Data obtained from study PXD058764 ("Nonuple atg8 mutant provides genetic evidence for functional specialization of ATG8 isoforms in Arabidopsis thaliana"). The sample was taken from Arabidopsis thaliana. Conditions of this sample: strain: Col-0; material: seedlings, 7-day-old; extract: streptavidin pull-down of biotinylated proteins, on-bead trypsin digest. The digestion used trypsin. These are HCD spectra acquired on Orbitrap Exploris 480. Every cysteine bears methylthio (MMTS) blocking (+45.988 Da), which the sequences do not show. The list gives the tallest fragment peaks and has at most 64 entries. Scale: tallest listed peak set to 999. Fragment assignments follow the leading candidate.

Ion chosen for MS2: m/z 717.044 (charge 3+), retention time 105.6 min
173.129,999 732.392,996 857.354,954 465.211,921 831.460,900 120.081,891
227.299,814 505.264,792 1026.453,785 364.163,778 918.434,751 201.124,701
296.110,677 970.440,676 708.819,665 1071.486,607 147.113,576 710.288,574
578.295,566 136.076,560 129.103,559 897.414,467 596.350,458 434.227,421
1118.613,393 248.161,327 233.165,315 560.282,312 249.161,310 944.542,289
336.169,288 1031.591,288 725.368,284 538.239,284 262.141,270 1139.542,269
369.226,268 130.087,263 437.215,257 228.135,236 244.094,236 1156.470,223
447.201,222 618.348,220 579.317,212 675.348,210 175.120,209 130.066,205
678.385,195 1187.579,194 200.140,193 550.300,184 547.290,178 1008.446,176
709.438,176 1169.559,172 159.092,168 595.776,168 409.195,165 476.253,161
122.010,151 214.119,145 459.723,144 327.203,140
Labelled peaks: 147.11 -> y1; 248.16 -> y2; 434.23 -> y4; 505.26 -> y5; 618.35 -> y6; 732.39 -> y7; 831.46 -> y8; 944.54 -> y9; 1118.61 -> y11; 201.12 -> b2; 476.25 -> b4; 547.29 -> b5; 675.35 -> b6; 918.43 -> b8; 129.10 -> y1-18; 130.09 -> y1-17; 1187.58 -> b11-18; 173.13 -> a2; 327.20 -> int. LVN; 120.08 -> imm. F
Best candidate: LSFQAQQDLSSLVNIAGETK
Confidence: 0.99
Mods: none; Formula: C93H153N25O33; Calculated mass: 2148.1063 Da; Share of listed intensity explained: 38%; Backbone bonds with an ion: 14 of 19; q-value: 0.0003